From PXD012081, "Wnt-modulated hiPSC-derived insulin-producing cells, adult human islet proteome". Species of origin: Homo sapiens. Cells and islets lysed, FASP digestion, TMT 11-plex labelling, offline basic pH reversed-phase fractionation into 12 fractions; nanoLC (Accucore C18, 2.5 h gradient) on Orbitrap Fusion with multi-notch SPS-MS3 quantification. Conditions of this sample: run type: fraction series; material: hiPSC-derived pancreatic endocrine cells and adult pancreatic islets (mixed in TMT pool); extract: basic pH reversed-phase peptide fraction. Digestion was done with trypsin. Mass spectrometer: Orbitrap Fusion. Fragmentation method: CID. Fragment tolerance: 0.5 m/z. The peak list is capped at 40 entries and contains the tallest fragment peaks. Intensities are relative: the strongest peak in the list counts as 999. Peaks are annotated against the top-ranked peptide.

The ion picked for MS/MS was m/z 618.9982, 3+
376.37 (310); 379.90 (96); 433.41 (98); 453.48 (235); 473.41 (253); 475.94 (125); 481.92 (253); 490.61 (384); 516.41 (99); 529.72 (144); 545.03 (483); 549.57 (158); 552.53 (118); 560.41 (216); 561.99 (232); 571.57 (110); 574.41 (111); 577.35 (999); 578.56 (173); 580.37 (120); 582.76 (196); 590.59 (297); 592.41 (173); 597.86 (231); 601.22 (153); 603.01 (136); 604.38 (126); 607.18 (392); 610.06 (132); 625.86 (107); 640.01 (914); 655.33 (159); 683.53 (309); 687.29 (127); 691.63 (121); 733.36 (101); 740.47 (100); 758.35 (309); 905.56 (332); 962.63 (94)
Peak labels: 376.37: y1 +K[TMT6plex], 490.61: y2 +N, 577.35: y3 +S, 733.36: y5 +GV, 475.94: y7++ +GC[Carbamidomethyl], 549.57: y8++ +F, 574.41: b3 +[TMT6plex]-DTQ, 687.29: b4 +L, 758.35: b5 +A, 905.56: b6 +F, 453.48: b6++, 962.63: b7 +G, 481.92: b7++, 561.99: b8++ +C[Carbamidomethyl], 590.59: b9++ +G, 640.01: b10++ +V, 683.53: b11++ +S, 560.41: y3-NH3, 740.47: b12++ or b5-H2O
Candidate peptides:
#1 [TMT6plex]-DTQLAFGC[Carbamidomethyl]GVSNK[TMT6plex] - very high
Modifications: a TMT 6/10/11-plex tag on the N-terminus, carbamidomethylation on C8 and a TMT 6/10/11-plex tag on K13
Molecular formula: C74[13C]8H133N19[15N]2O25S
Precursor mass error: +0.9 ppm
Bonds covered: 10 of 12
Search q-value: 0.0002
Source protein: Transmembrane protein 104 (TMEM104, Q8NE00)
Organism: Homo sapiens
Observed mass: 1853.973 Da
Order not fixed by the main ion series: D1-Q3